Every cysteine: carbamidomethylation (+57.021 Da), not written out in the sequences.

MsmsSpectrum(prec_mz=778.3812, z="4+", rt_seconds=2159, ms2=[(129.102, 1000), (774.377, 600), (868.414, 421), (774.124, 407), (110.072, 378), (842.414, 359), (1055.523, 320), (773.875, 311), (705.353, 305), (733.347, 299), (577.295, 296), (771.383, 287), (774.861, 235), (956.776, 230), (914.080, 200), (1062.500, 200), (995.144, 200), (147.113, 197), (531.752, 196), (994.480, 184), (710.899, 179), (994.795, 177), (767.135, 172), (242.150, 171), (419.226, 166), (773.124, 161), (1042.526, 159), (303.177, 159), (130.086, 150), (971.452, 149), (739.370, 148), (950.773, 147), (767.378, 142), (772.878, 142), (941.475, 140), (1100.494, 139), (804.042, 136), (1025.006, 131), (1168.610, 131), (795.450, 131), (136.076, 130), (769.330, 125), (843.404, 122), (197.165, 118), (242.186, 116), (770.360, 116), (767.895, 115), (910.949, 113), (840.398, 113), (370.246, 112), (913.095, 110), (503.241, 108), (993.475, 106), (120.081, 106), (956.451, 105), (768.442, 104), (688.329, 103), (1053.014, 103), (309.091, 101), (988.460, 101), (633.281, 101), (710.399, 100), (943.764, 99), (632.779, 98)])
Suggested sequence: KLQSMLGSLRPAHLGPCSDGHYQSASGQK [90%]
Modified residues: only the fixed ones | Mass error: -7.3 ppm | Share of listed intensity explained: 45% | Backbone bonds with an ion: 13 of 28
Labelled peaks: imm. H 110.072; y1-H2O+ 129.102; y1-NH3+ 130.086; imm. Y 136.076; y1+ 147.113; b2+ 242.186; b3+ 370.246; y4+ 419.226; y9++ 503.241; y10++ 531.752; y6+ 577.295; y12++ 632.779; y12++ M+1 633.281; y7-NH3+ 688.329; y7+ 705.353; b13++ 710.399; precursor-NH3++++ 774.124; precursor-NH3++++ M+1 774.377; b15++ 795.450; y23+++ 804.042; y8+ 868.414; y9-NH3+ 988.460; y10+ 1062.500

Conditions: organism=Homo sapiens. The digesting enzyme was trypsin. Fragmentation type: HCD.